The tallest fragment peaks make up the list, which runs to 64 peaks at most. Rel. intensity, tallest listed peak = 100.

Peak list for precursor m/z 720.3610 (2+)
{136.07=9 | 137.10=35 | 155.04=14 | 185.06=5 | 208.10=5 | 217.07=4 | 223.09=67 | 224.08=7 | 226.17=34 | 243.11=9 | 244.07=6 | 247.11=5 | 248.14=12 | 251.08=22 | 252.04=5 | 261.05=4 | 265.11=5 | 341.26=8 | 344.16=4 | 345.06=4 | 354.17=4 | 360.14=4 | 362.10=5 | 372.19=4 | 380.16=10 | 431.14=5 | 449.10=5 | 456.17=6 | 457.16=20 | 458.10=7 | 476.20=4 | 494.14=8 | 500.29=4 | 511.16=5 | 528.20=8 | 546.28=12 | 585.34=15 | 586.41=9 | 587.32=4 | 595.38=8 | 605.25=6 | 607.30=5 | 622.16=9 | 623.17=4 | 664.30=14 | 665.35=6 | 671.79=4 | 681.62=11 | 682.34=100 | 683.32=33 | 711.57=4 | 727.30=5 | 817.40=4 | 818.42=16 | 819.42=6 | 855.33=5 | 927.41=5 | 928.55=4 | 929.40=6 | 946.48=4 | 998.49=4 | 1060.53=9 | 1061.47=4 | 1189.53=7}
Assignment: SYENQK(+8.01)PPFDAK(+8.01) (99%)
PTMs: a heavy SILAC label on K6 and a heavy SILAC label on K12
Precursor mass error: +0.8 ppm
Intensity explained: 68%
Bond coverage: 9 of 11
Taxon: Homo sapiens
Identified fragments:
| m/z | ion |
|---|---|
| 136.07 | immonium Y |
| 137.10 | y1-H2O |
| 155.04 | y1 |
| 208.10 | y2-H2O |
| 223.09 | a2 |
| 226.17 | y2 |
| 251.08 | b2 |
| 341.26 | y3 |
| 362.10 | b3-H2O |
| 380.16 | b3 |
| 476.20 | b4-H2O |
| 494.14 | b4 |
| 585.34 | y5 |
| 595.38 | y10++ |
| 605.25 | b5-NH3 |
| 622.16 | b5 |
| 623.17 | b5 isotope |
| 664.30 | y6-H2O |
| 682.34 | y6 |
| 683.32 | y6 isotope |
| 818.42 | y7 |
| 819.42 | y7 isotope |
| 855.33 | b7 |
| 929.40 | y8-NH3 |
| 946.48 | y8 |
| 1060.53 | y9 |
| 1061.47 | y9 isotope |
| 1189.53 | y10 |

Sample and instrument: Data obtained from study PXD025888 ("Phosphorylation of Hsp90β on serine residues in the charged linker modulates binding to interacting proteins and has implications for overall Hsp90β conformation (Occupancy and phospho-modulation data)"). The biological material was derived from Homo sapiens. Instrument used: Orbitrap Fusion. MS2 resolution: low (0.5 m/z tolerance).